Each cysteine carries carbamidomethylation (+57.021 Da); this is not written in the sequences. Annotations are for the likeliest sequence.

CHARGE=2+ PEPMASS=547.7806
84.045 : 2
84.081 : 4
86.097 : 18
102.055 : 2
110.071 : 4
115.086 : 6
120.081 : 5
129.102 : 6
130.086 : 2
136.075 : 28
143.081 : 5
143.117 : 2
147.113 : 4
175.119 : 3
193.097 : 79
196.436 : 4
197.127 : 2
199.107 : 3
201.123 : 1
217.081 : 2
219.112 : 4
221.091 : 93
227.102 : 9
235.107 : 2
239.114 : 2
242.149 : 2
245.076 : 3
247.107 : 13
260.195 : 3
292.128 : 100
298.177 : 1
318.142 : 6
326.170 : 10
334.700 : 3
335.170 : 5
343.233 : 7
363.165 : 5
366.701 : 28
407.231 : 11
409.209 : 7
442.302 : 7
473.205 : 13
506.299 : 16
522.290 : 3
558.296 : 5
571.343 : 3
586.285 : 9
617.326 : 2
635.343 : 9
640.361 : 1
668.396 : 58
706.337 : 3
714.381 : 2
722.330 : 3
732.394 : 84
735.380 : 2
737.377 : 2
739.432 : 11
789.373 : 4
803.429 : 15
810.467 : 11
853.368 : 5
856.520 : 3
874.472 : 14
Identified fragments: y1 +K = 147.113, y2 +L = 260.195, y3 +M(ox) = 407.231, y4 +V = 506.299, y5 +E = 635.343, y6 +P = 732.394, y6++ = 366.701, y7 +A = 803.429, y8 +A = 874.472, b2 +GY = 221.091, b3 +A = 292.128, b4 +A = 363.165, y1-H2O = 129.102, y1-NH3 = 130.086, y3-CH4SO = 343.233, y4-CH4SO = 442.302, y5-CH4SO = 571.343, y5-H2O = 617.326, y6-CH4SO = 668.396, y6-H2O = 714.381, y6-CH4SO++ = 334.700, y7-CH4SO = 739.432, y8-CH4SO = 810.467, a2 = 193.097, a4 = 335.170, int(AA-CO) = 115.086, int(AA) = 143.081, int(PE-CO) = 199.107, int(PE) = 227.102, int(YA) = 235.107, int(PEV) = 326.170, int(PEVM(ox)) = 473.205, int(PEVM(ox)L) = 586.285, imm E-H2O = 84.045, imm K-NH3 = 84.081, imm L/I = 86.097, imm E = 102.055, imm Y = 136.075
Proposed peptide: GYAAPEVM(ox)LK [very strong]
Modifications: oxidation on M8
Mass error: -1.0 ppm
Intensity explained: 88%
Backbone bonds with an ion: 8 of 9
Protein match: calcium/calmodulin-dependent protein kinase (SMACR_04619, A0A8S9A796)
Organism: Sordaria macrospora
Precursor neutral mass: 1093.547 Da

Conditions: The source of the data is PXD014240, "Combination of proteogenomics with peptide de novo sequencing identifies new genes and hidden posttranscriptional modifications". Organism of origin: Sordaria macrospora. Sample details: strain: R19027 (wild type); genotype: wild type; genome: PRJNA391581; material: mycelium; time: 7 days; medium: BMM liquid medium; method: trypsin digestion, pH 8. The enzyme used for digestion was trypsin.